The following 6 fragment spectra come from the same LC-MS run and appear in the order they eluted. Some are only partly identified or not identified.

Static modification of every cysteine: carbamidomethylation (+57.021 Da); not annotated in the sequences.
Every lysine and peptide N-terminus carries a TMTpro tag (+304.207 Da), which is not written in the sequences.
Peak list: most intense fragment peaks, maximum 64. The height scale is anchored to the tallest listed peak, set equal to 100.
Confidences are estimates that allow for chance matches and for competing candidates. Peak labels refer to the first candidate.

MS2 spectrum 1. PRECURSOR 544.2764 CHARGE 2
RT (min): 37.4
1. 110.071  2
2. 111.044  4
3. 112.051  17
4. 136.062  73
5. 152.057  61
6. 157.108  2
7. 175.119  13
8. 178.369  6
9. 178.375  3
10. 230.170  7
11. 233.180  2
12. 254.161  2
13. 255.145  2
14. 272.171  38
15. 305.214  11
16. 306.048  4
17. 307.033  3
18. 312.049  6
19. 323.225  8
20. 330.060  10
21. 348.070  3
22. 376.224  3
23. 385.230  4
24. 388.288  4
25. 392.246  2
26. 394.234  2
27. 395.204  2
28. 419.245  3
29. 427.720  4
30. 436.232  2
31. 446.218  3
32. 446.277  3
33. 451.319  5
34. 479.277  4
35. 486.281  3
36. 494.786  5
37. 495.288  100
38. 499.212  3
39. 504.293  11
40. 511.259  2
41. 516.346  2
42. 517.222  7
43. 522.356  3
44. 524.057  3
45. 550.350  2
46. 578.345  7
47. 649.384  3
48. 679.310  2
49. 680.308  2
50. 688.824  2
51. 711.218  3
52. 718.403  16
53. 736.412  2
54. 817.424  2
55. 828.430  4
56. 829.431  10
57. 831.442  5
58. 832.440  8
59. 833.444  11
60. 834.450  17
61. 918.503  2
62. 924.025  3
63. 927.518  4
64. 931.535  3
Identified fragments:
175.119 y1
272.171 y2
392.246 b1
479.277 b2
578.345 b3
649.384 b4
157.108 y1-H2O
254.161 y2-H2O
255.145 y2-NH3
718.403 b5-H3PO4
550.350 a3
495.288 prec-H3PO4++
305.214 intact tag
Sequence: SSVAS(ph)PR (85%)
Bonds covered: 6 of 6; Observed mass: 1086.538 Da

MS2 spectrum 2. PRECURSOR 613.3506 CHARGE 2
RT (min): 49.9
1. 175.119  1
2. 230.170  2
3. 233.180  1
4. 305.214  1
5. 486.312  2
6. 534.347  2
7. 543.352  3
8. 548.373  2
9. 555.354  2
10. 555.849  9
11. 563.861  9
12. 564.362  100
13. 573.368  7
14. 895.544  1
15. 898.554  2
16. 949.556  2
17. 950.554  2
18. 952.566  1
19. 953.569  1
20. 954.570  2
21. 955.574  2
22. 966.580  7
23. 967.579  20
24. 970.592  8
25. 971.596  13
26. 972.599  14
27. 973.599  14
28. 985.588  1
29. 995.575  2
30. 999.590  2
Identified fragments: no assignments
Sequence: unknown
Observed mass: 1224.687 Da

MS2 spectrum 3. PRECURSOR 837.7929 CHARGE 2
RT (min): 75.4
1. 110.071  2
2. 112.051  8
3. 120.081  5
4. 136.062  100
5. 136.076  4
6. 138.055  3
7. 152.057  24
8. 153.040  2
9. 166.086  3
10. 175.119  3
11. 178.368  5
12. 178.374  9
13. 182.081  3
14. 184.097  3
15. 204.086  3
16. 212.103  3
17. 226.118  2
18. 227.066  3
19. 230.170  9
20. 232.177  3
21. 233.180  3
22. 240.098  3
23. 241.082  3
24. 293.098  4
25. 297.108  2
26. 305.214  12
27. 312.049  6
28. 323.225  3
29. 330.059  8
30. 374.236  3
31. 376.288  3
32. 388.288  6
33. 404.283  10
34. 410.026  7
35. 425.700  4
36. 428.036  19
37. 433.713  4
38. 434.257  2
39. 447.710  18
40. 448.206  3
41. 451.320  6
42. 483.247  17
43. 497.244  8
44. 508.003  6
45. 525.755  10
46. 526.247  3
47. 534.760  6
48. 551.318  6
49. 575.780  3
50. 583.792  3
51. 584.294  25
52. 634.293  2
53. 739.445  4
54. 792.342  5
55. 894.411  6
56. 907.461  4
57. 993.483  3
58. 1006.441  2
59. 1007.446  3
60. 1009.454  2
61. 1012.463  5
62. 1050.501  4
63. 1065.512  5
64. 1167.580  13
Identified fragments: no assignments
Sequence: not identified
Observed mass: 1673.571 Da

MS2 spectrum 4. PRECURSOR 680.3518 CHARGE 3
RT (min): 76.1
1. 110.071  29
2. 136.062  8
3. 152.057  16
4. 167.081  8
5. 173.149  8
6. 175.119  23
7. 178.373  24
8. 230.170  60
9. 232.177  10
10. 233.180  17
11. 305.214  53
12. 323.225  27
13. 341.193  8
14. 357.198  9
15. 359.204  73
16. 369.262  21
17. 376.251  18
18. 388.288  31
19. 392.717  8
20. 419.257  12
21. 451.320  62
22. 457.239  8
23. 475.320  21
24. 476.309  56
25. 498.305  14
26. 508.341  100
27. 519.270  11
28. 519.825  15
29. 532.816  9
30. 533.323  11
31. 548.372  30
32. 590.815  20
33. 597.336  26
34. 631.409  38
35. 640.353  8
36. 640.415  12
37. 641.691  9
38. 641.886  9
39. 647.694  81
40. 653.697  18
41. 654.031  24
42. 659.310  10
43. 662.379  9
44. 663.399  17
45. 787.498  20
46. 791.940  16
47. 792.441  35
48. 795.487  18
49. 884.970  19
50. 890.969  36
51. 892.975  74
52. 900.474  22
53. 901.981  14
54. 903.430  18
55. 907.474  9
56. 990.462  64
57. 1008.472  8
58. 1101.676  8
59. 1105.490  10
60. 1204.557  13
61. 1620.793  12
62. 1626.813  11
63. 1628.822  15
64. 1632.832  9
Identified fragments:
175.119 y1
359.204 y3
369.262 b1++
476.309 b3++
519.825 b4++
641.886 b6++
341.193 y3-H2O
659.310 y7-H3PO4
903.430 y9-H3PO4
990.462 y10-H3PO4
1105.490 y11-H3PO4
1204.557 y12-H3PO4
791.940 b10-H3PO4++
647.694 prec-H3PO4+++
305.214 intact tag
Sequence: KVDSPFSSGS(ph)PSR (75%) / KVDSPFSS(ph)GSPSR (10%) / KVDSPFS(ph)SGSPSR (10%)
Same sequence; the site is what is uncertain.
Observed mass: 2038.034 Da

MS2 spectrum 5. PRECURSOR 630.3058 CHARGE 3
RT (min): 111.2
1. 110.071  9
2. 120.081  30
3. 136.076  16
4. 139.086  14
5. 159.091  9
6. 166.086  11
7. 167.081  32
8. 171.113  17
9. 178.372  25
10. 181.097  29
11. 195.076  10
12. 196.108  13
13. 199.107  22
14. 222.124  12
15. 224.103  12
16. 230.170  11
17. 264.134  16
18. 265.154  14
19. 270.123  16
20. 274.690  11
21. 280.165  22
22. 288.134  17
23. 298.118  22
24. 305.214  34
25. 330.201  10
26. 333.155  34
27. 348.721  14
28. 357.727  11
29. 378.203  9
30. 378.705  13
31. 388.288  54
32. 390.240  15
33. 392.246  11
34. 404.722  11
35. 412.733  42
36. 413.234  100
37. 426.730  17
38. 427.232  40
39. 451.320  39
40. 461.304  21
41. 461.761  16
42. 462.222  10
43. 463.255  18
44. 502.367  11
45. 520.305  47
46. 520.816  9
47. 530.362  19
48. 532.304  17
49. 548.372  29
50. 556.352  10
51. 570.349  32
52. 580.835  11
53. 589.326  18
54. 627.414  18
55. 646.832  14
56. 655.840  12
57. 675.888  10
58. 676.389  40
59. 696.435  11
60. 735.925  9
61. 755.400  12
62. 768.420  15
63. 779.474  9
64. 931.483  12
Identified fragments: no assignments
Sequence: no reliable match
Observed mass: 1887.896 Da

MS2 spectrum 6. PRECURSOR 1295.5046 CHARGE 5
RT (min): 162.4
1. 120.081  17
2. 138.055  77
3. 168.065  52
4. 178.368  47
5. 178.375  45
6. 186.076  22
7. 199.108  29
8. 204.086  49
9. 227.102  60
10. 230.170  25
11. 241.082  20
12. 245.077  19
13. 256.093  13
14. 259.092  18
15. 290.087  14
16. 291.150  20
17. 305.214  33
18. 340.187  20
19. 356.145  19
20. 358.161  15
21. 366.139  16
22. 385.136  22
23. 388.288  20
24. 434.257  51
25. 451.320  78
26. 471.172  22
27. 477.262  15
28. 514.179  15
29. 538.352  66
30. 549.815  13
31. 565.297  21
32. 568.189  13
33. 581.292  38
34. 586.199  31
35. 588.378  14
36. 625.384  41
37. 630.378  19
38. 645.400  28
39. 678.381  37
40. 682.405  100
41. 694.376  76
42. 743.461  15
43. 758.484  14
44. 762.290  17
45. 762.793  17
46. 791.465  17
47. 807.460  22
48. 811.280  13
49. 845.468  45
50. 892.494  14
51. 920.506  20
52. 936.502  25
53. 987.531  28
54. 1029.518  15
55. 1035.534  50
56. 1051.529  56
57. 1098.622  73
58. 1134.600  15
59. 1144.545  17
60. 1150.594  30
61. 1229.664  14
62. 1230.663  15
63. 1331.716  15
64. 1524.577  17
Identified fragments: no assignments
Sequence: none found
Observed mass: 6472.487 Da

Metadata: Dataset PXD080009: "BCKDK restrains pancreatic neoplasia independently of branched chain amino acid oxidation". Taxon: Mus musculus. Experimental condition: material: pancreas tissue; extract: phosphopeptide enrichment (Fe-NTA). Proteins were subjected to digestion with trypsin. The peptide ions were fragmented by HCD; the mass spectrometer was Orbitrap Fusion Lumos.